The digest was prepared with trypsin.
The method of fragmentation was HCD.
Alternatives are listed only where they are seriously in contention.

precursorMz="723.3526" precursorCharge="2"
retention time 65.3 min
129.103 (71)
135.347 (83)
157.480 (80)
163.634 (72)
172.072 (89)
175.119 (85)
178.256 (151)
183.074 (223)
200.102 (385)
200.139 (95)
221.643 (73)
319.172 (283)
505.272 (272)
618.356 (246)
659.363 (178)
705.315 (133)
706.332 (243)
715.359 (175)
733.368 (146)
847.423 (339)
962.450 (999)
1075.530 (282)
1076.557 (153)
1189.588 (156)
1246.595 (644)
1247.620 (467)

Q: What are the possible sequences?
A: AQGNIDNDLSVSGR (prob. 99%)

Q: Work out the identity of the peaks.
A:
* 172.072 = internal-GN
* 175.119 = y1
* 183.074 = b2-NH3
* 200.102 = b2
* 319.172 = y3
* 505.272 = y5
* 618.356 = y6
* 847.423 = y8
* 962.450 = y9
* 1075.530 = y10
* 1189.588 = y11
* 1246.595 = y12